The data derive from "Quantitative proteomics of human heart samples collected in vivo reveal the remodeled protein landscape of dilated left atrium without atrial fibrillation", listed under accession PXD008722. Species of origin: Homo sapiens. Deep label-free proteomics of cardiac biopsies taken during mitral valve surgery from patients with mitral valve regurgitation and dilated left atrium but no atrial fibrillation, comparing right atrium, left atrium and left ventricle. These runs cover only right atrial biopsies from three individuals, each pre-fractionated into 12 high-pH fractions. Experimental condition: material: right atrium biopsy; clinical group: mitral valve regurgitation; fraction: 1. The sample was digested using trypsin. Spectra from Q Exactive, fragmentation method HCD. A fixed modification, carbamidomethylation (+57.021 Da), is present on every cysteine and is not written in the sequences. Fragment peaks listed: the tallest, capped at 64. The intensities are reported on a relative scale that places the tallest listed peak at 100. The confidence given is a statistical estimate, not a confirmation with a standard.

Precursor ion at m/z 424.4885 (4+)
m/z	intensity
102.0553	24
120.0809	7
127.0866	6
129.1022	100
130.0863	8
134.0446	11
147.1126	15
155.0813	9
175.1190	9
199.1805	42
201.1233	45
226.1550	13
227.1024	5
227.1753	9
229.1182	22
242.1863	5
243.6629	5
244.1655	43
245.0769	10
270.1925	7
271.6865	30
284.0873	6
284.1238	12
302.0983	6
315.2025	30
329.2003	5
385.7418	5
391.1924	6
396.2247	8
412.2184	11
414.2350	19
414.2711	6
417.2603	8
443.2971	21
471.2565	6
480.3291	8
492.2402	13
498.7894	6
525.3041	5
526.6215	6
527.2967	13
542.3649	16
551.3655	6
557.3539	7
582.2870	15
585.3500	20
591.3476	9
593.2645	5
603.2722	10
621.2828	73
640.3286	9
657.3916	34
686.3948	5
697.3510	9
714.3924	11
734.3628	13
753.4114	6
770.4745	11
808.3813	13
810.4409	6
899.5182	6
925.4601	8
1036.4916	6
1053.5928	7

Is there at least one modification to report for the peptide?
None to report.

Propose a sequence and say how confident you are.
VEGDLKGPEIDVKAPK
Assignment confidence: 99%

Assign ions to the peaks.
147.1126: y(1) | 244.1655: y(2) | 315.2025: y(3) | 443.2971: y(4) | 542.3649: y(5) | 271.6865: y(5)(2+) | 657.3916: y(6) | 329.2003: y(6)(2+) | 770.4745: y(7) | 385.7418: y(7)(2+) | 899.5182: y(8) | 498.7894: y(9)(2+) | 1053.5928: y(10) | 527.2967: y(10)(2+) | 591.3476: y(11)(2+) | 229.1182: b(2) | 925.4601: b(9) | 129.1022: y(1)-18 | 130.0863: y(1)-17 | 226.1550: y(2)-18 | 201.1233: a(2) | 284.0873: int(EGD-18) | 284.1238: int(GPE) | 302.0983: int(EGD) | 412.2184: int(KGPE) | 414.2350: int(GDLK) | 102.0553: immonium E

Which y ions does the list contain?
y1, y2, y3, y4, y5, y6, y7, y8, y9, y10 and y11.

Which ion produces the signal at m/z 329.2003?
You are looking at y(6)(2+) at m/z 329.2003, which corresponds to the last 6 residues (DVKAPK), charge 2+.